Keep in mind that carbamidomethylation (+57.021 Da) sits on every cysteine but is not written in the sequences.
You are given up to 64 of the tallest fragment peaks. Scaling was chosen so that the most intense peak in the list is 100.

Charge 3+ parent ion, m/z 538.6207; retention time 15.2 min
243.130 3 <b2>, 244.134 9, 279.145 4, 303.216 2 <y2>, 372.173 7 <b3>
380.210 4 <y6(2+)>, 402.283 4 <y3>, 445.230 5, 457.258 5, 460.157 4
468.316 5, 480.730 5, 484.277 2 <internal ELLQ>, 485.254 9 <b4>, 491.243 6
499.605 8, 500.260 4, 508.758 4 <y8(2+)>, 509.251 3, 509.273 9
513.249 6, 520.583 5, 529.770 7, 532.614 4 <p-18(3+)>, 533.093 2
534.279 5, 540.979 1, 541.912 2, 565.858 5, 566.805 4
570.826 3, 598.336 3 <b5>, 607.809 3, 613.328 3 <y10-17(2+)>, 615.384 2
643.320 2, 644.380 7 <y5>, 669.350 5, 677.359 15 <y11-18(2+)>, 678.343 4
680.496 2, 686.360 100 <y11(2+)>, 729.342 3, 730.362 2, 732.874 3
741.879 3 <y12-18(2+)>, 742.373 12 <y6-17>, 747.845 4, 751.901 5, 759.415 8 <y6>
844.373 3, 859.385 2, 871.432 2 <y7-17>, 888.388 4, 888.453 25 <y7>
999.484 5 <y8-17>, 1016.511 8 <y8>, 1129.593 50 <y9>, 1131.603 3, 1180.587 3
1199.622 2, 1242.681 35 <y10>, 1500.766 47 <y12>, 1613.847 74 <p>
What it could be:
- IEELLQEDQNVKR (confident)
Theoretical neutral mass: 1612.8420 Da
Precursor mass error: -1.1 ppm
Matched intensity: 73%
Measured neutral mass: 1612.840 Da
Residues whose order the peaks leave open: Q9-N10, K12-R13

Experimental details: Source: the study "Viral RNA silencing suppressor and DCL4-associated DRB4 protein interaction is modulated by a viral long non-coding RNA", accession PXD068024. The sample was prepared from Nicotiana benthamiana. Experimental condition: material: leaf; treatment: TurboID-EYFP-p14 (bait); extract: streptavidin enrichment of biotinylated proteins; dose: 200 µM biotin; time: 40 h post-infiltration plus 6 h biotin; method: timsTOF Pro 2, DDA. Digestion protease: trypsin.